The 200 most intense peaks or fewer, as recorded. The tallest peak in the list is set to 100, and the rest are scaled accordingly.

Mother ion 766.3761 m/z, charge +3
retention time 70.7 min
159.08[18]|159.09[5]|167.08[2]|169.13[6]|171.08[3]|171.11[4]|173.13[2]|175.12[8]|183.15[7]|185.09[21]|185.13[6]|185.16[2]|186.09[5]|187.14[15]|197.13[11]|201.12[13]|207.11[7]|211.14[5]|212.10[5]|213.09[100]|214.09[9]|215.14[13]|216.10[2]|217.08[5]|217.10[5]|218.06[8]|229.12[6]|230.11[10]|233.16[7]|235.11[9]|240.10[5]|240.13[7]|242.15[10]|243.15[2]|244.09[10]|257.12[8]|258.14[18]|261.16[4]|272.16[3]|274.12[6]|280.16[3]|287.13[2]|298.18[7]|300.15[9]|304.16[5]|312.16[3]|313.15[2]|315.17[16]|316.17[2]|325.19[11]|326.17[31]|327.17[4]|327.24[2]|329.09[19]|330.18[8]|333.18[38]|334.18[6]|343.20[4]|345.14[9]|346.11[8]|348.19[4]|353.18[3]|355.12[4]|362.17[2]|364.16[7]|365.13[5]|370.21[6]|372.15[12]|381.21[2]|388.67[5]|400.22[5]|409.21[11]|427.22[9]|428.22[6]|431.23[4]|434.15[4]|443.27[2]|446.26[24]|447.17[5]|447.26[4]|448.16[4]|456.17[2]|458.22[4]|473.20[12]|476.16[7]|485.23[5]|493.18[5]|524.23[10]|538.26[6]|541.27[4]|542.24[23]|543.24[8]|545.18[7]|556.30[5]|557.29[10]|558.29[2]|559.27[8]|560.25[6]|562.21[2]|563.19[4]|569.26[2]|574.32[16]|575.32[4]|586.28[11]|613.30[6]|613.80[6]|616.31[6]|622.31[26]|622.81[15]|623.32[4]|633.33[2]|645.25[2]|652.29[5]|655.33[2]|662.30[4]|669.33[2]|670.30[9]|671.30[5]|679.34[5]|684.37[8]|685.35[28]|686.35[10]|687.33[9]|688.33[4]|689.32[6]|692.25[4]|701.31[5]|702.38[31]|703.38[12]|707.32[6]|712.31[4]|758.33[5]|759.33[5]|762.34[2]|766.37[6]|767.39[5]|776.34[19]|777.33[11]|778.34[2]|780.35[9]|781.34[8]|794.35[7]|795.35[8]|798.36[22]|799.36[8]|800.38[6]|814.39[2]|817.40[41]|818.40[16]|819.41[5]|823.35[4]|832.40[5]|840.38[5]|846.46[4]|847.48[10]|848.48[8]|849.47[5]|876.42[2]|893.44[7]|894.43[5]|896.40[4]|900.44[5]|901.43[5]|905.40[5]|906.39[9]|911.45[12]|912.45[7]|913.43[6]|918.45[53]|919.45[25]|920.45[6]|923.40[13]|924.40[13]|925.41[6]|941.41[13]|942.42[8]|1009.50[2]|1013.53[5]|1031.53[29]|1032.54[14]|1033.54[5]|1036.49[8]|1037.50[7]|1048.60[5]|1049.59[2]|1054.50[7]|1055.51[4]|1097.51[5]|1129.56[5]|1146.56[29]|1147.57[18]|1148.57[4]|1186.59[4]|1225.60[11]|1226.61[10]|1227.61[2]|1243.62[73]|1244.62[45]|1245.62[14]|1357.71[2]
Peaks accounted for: 183.15 is internal-LP-CO | 185.09 is internal-PD-CO | 186.09 is internal-QG | 187.14 is a2 | 197.13 is b2-H2O | 201.12 is internal-DL-CO | 207.11 is internal-FS-CO | 211.14 is internal-LP | 212.10 is internal-TQ-H2O | 213.09 is internal-PD | 214.09 is internal-PD isotope | 215.14 is b2 | 216.10 is internal-DQ-CO | 217.08 is internal-TD | 217.10 is internal-FS-H2O | 218.06 is internal-GC[Carbamidomethyl] | 229.12 is internal-DL | 230.11 is internal-TQ | 233.16 is internal-FL-CO | 235.11 is internal-FS | 242.15 is internal-QI | 243.15 is internal-QI isotope | 244.09 is internal-DQ | 257.12 is internal-QQ | 261.16 is internal-FL | 272.16 is internal-IE[Carbamidomethyl]-CO | 287.13 is internal-TQG | 300.15 is internal-IE[Carbamidomethyl] | 315.17 is y2-H2O | 316.17 is y2-H2O isotope | 325.19 is b3-H2O | 326.17 is b3-NH3 | 327.17 is b3-NH3 isotope | 330.18 is internal-SFL-H2O | 333.18 is y2 | 334.18 is y2 isotope | 343.20 is b3 | 345.14 is internal-TDQ | 348.19 is internal-SFL | 365.13 is internal-GC[Carbamidomethyl]F | 370.21 is internal-QQI | 372.15 is internal-DQQ | 400.22 is b4 | 409.21 is y6 2+ | 427.22 is internal-PDLT | 428.22 is internal-QIE[Carbamidomethyl] | 446.26 is y3 | 447.17 is internal-TQGC[Carbamidomethyl] | 447.26 is y3 isotope | 458.22 is internal-LTDQ | 473.20 is internal-TDQQ | 493.18 is internal-QGC[Carbamidomethyl]F | 542.24 is b5-H2O | 543.24 is b5-H2O isotope | 557.29 is y4-NH3 | 558.29 is y4-NH3 isotope | 560.25 is b5 | 574.32 is y4 | 575.32 is y4 isotope | 613.30 is y10-H2O 2+ | 613.80 is y10-NH3 2+ | 622.31 is y10 2+ | 622.81 is y10 2+ isotope | 623.32 is y10 2+ 2nd isotope | 670.30 is internal-PDLTDQ | 684.37 is y5-H2O | 685.35 is y5-NH3 | 686.35 is y5-NH3 isotope | 702.38 is y5 | 703.38 is y5 isotope | 707.32 is b6 | 766.37 is parent 3+ | 776.34 is b7-H2O | 794.35 is b7 | 800.38 is y6-NH3 | 817.40 is y6 | 818.40 is y6 isotope | 819.41 is y6 2nd isotope | 900.44 is y7-H2O | 918.45 is y7 | 919.45 is y7 isotope | 920.45 is y7 2nd isotope | 924.40 is b8-NH3 | 925.41 is b8-NH3 isotope | 941.41 is b8 | 942.42 is b8 isotope | 1013.53 is y8-H2O | 1031.53 is y8 | 1032.54 is y8 isotope | 1033.54 is y8 2nd isotope | 1036.49 is b9-H2O | 1037.50 is b9-H2O isotope | 1054.50 is b9 | 1055.51 is b9 isotope | 1146.56 is y9 | 1147.57 is y9 isotope | 1148.57 is y9 2nd isotope | 1225.60 is y10-H2O | 1226.61 is y10-H2O isotope | 1227.61 is y10-H2O 2nd isotope | 1243.62 is y10 | 1244.62 is y10 isotope | 1245.62 is y10 2nd isotope
Rank 1: LTQGC[Carbamidomethyl]FSFLPDLTDQQIE[Carbamidomethyl]K - 70%; else none of these - 30%
Neutral mass: 2296.106 Da

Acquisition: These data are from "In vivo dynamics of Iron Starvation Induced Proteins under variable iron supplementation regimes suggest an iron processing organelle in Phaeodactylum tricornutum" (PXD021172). Organism of origin: Phaeodactylum tricornutum. Sample details: material: cells. enzyme=trypsin. Mass spectrometer: Q Exactive Plus.